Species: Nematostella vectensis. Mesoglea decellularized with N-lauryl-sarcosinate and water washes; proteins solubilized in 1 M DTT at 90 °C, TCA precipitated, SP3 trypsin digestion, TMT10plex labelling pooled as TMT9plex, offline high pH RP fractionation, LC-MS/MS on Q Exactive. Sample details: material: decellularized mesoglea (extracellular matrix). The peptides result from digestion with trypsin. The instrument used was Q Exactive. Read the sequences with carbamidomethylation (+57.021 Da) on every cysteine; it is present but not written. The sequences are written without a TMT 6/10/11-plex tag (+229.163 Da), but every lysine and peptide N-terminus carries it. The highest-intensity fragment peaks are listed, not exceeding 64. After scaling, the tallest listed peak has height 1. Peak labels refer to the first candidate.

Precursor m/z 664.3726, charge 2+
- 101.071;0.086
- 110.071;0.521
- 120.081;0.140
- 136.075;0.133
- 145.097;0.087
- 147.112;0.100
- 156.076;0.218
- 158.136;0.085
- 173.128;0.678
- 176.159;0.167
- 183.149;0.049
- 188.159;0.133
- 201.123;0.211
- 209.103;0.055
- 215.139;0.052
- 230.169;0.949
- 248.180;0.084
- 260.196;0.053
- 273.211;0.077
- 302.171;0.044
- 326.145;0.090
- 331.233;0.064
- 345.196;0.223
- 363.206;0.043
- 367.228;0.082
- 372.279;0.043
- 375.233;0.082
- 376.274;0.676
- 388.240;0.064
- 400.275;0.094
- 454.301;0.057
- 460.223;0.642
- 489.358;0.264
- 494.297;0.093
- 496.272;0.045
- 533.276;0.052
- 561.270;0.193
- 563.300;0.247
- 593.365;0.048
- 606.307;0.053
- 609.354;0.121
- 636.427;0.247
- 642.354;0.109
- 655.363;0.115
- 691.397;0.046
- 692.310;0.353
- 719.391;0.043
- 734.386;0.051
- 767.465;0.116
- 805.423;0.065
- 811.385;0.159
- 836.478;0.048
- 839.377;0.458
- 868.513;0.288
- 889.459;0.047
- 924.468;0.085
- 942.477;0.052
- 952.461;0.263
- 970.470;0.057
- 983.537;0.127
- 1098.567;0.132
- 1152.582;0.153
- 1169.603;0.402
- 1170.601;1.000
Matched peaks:
120.081	imm(F)
230.169	cleaved tag
345.196	b1
376.274	y1
460.223	b2
489.358	y2
533.276	a3
561.270	b3
636.427	y3
655.363	prec-18^2+
692.310	b4
767.465	y4
811.385	a5
839.377	b5
868.513	y5
924.468	a6
952.461	b6
983.537	y6
Best match: DDTMFIK, 0.50 / DDTMFLK, 0.50
The sequence fits with Ile and with Leu.
Observed mass: 1326.731 Da